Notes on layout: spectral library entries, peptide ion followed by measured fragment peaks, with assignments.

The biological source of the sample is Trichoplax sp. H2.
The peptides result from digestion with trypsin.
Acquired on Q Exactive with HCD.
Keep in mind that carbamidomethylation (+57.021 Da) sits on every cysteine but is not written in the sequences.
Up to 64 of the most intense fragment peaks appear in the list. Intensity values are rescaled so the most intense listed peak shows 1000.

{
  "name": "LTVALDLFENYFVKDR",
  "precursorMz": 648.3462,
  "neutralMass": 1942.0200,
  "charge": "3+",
  "peaks": [[136.074,175,"Imm-Y"],[141.064,57],[142.122,610],[143.117,298,"int(VA-CO)"],[147.113,59],[152.106,248],[157.132,277,"int(AL-CO)"],[169.132,200],[171.112,338,"int(VA)"],[173.127,537,"int(TV-CO)"],[175.118,670,"y1"],[183.112,80,"int(TV-H2O)"],[183.148,69],[185.127,209,"int(AL)"],[185.164,157],[187.143,1000,"a2"],[197.127,638,"b2-H2O"],[199.179,55],[200.137,151],[201.122,635,"int(TV)"],[215.138,705,"b2"],[229.117,407,"int(LD)"],[233.163,213,"int(LF-CO)"],[239.175,57],[243.133,65],[249.121,65,"int(FE-CO)"],[261.158,154,"int(LF)"],[272.105,88],[272.159,241,"int(TVA)"],[277.117,152,"int(FE)"],[290.145,270,"y2"],[296.195,677,"b3-H2O"],[300.154,723,"int(ALD)"],[301.153,71],[314.208,53,"b3"],[317.127,87],[342.200,92,"int(LDL)"],[367.232,58,"b4-H2O"],[385.194,53],[385.242,257,"b4"],[390.196,55],[399.221,234,"int(VALD)"],[413.236,81,"int(ALDL)"],[418.238,488,"y3"],[471.238,60,"y7 2+"],[517.307,318,"y4"],[535.765,68,"y8 2+"],[609.295,225,"y9 2+"],[664.370,306,"y5"],[665.837,207,"y10 2+"],[723.354,338,"y11 2+"],[779.891,427,"y12 2+"],[815.411,460,"y13 2+"],[815.911,533,"y13 2+ 13C"],[827.433,273,"y6"],[864.946,208,"y14 2+"],[865.448,251,"y14 2+ 13C"],[941.475,517,"y7"],[1053.492,72,"y8-NH3"],[1070.519,621,"y8"],[1217.581,457,"y9"],[1218.599,500],[1331.679,56],[1445.689,62,"y11"]]
}
Est. probability: 99%

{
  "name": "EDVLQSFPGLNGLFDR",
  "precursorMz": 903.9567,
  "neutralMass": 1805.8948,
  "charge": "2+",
  "peaks": [[129.101,39],[131.117,29],[136.075,41],[138.054,24],[147.112,28],[159.090,39],[175.118,214,"y1"],[181.060,26],[185.163,37,"int(VL-CO)"],[187.106,35,"int(DV-CO)"],[187.143,25],[198.086,34,"int(QS-H2O)"],[199.070,41],[213.158,48,"int(VL)"],[215.101,28,"int(DV)"],[216.097,51,"int(QS)"],[223.154,33],[225.122,23],[227.065,80,"b2-H2O"],[242.148,126,"int(LQ)"],[245.075,320,"b2"],[261.971,39],[280.128,21],[290.144,33,"y2"],[298.138,104],[311.171,50,"int(LQS-H2O)"],[316.148,34,"a3"],[326.133,131,"b3-H2O"],[328.185,33,"int(DVL)"],[329.143,23],[329.181,36,"int(LQS)"],[341.217,49,"int(VLQ)"],[344.143,405,"b3"],[346.138,28],[411.222,43],[413.165,24],[429.234,24,"a4"],[437.211,62,"y3"],[439.219,65,"b4-H2O"],[446.189,27],[457.229,81,"b4"],[461.163,102],[494.762,37,"y9 2+"],[532.236,27],[560.229,66],[585.284,32,"b5"],[605.283,22],[607.320,50,"y5"],[636.292,34],[654.303,29,"b6-H2O"],[673.316,38],[721.360,76,"y6"],[754.475,25],[814.403,33],[890.408,29],[891.454,60,"y8"],[971.487,51,"y9-NH3"],[988.515,1000,"y9"],[1135.585,167,"y10"],[1222.618,282,"y11"],[1224.605,40],[1333.658,55,"y12-NH3"],[1350.669,95,"y12"],[1463.758,32,"y13"]]
}
Est. probability: 99%